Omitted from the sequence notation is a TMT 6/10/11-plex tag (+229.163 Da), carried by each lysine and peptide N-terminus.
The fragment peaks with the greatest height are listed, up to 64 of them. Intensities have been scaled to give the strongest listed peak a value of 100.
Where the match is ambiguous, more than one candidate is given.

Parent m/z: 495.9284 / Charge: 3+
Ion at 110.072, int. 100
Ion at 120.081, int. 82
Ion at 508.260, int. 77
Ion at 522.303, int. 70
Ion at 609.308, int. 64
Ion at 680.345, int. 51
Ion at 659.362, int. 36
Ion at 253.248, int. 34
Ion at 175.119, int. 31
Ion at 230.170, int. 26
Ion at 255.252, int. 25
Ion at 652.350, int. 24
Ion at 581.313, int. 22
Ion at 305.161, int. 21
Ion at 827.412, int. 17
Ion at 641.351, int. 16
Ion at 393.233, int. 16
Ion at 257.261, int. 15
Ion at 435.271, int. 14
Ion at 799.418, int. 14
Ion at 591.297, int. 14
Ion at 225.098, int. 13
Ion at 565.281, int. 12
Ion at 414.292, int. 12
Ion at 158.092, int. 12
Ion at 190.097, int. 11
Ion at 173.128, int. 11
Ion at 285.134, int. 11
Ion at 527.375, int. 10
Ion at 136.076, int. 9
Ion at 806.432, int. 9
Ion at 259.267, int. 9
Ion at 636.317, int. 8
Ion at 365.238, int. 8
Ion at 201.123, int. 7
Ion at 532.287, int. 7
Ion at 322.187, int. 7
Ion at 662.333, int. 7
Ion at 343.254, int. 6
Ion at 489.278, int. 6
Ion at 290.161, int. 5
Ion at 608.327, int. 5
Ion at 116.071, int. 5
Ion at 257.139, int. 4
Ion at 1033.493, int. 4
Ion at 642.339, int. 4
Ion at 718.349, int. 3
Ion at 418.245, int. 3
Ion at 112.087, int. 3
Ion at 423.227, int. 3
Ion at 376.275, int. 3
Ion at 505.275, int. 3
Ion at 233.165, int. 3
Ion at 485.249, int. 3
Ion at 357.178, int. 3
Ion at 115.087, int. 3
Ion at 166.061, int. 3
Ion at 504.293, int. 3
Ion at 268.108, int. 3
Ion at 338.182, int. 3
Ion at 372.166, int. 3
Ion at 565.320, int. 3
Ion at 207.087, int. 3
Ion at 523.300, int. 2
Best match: YDTAFHSLFR
Confidence: 0.99
Modifications: only the fixed ones | Theoretical neutral mass: 1484.7615 Da | Precursor mass error: +1.3 ppm | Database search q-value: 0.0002 | Neutral mass: 1484.763 Da | Order taken from the database: none
Matched peaks: y1 +R at 175.119, y2 +F at 322.187, y3 +L at 435.271, y4 +S at 522.303, y5 +H at 659.362, y6 +F at 806.432, b1 +Y at 393.233, b2 +D at 508.260, b3 +T at 609.308, b4 +A at 680.345, b5 +F at 827.412, y1-NH3 at 158.092, y2-NH3 at 305.161, y3-NH3 at 418.245, y4-H2O at 504.293, y4-NH3 at 505.275, y5-H2O at 641.351, y5-NH3 at 642.339, b3-H2O at 591.297, b4-H2O at 662.333, b7-H2O at 1033.493, a1 at 365.238, a3 at 581.313, a4 at 652.350, a5 at 799.418, internal SL-CO at 173.128, internal SL at 201.123, internal HS-H2O at 207.087, internal HS at 225.098, internal FH-CO at 257.139, internal FH at 285.134, internal HSL at 338.182, internal FHS at 372.166, internal FHSL at 485.249, imm H at 110.072, imm R-NH3 at 112.087, imm F at 120.081, imm Y at 136.076, tag ion at 230.170

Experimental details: Material from Lathyrus oleraceus subsp. oleraceus was analysed. Recorded for this sample: material: seed protein isolate. The protease used was trypsin. Measurements were performed with Q Exactive as the instrument.